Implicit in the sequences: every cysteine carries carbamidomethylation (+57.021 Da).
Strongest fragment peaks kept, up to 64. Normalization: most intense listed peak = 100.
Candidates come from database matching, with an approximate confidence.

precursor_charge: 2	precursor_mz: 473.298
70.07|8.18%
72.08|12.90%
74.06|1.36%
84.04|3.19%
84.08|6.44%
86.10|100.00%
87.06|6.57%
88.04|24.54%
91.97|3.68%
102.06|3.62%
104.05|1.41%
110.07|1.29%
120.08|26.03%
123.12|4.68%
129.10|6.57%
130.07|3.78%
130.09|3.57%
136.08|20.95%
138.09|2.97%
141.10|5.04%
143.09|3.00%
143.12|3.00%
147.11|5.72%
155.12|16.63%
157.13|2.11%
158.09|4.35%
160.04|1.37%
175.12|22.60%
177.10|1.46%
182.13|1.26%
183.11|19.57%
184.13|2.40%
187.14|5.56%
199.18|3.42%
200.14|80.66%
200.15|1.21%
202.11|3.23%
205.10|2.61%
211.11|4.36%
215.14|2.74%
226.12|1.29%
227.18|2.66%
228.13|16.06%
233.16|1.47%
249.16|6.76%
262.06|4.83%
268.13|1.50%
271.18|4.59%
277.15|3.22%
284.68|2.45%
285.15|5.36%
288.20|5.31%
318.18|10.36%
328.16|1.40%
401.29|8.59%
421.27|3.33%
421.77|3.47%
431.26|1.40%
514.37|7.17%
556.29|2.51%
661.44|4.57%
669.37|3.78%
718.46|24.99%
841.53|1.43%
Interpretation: NLGFLIIR
Certainty: 50%
Could also be: NLGFLILR (confidence 50%)
These differ only by I and L, which have the same mass.
Assignments (top candidate):
175.12,y1
288.20,y2
401.29,y3
514.37,y4
661.44,y5
718.46,y6
228.13,b2
285.15,b3
158.09,y1-NH3
271.18,y2-NH3
211.11,b2-NH3
268.13,b3-NH3
87.06,a1
200.14,a2
177.10,GF-CO internal
199.18,LI-CO internal
205.10,GF internal
227.18,LI internal
318.18,LGF internal
431.26,LGFL internal
86.10,L/I immonium
120.08,F immonium

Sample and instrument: Protein cleavage by trypsin. Data were collected with HCD fragmentation on Q Exactive.